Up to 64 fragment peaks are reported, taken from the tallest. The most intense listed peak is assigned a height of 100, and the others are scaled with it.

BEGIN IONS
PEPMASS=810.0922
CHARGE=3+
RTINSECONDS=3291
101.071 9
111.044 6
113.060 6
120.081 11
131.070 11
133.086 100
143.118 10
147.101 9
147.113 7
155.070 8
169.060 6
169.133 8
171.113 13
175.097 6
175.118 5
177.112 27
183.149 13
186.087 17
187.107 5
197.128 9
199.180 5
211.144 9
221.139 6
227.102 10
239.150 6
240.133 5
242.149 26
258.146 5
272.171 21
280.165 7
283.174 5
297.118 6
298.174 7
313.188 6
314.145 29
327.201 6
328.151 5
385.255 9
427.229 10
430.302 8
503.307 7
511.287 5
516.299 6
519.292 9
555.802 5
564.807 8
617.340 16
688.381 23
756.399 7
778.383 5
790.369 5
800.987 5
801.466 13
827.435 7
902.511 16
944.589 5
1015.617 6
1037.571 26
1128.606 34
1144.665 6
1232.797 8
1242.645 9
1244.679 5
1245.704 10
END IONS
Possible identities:
1) GQQIFESPISVNPETIATMLPR [99%]
Mods: none; Backbone bonds with an ion: 14 of 21; Observed mass: 2427.255 Da
Explained peaks:
1128.606	y10
314.145	b3
688.381	y6
272.171	y2
186.087	b2
902.511	y8
617.340	y5
801.466	y7
120.081	Imm-F
427.229	b4
101.071	Imm-Q
385.255	y3
1242.645	y11
564.807	y10++
298.174	int. SPI
280.165	int. SPI-H2O
516.299	y4
169.060	b2-NH3
297.118	b3-NH3
511.287	int. PISVN
175.118	y1
555.802	y10-H2O++
790.369	b7
328.151	int. PET
Probable co-eluting peptide: LVNQVALATLAAEVPLAGENALPR (3+), giving b3 327.201, y7 756.399, y8 827.435, y10 1037.571

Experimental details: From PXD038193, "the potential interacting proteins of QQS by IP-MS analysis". The sample under study is from Arabidopsis thaliana. Sample conditions: material: anthers; time: flower stage 12-15; genotype: QQS overexpression (35S:QQS-Flag); extract: anti-FLAG immunoprecipitation. Peptides were produced with trypsin as the protease. Spectra were recorded on LTQ using HCD fragmentation.